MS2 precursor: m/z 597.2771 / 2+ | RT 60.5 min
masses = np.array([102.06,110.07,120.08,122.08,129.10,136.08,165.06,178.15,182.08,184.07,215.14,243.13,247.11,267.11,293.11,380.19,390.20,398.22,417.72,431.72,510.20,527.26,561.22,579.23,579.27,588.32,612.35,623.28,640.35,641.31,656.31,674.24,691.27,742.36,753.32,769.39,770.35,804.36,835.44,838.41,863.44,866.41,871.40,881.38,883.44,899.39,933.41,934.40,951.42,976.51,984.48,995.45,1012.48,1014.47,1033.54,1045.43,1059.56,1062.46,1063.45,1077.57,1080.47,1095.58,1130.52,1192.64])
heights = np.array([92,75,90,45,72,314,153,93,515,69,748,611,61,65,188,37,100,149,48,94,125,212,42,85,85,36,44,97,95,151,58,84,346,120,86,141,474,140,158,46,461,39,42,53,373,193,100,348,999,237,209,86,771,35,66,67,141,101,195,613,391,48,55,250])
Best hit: LEFLHENEY, 0.99
Modified residues: none | Chemical formula: C55H76N12O18 | Theoretical neutral mass: 1192.5401 Da | Precursor mass error: -0.3 ppm | Share of listed intensity explained: 64% | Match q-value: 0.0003 | From protein: Serine/threonine-protein kinase VRK3 (VRK3, Q8IV63) | Taxon: Homo sapiens | Order taken from the database: none
Labelled peaks: 102.06 imm(E) | 110.07 imm(H) | 120.08 imm(F) | 136.08 imm(Y) | 182.08 y(1) | 215.14 a(2) | 243.13 b(2) | 267.11 internal HE | 293.11 y(2)-18 | 380.19 internal LHE | 390.20 b(3) | 398.22 internal FLH | 510.20 internal HENE | 527.26 internal EFLH | 612.35 a(5) | 640.35 b(5) | 674.24 y(5)-17 | 691.27 y(5) | 769.39 b(6) | 804.36 y(6) | 866.41 b(7)-17 | 883.44 b(7) | 933.41 y(7)-18 | 934.40 y(7)-17 | 951.42 y(7) | 984.48 a(8) | 995.45 b(8)-17 | 1012.48 b(8) | 1062.46 y(8)-18 | 1063.45 y(8)-17 | 1080.47 y(8)

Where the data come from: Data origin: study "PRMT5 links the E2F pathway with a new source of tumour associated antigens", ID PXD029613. Species sampled: Homo sapiens. Recorded for this sample: strain: HCT116; material: colon cancer cells. Sample preparation did not include digestion with a protease. The instrument in this experiment was Orbitrap Fusion Lumos.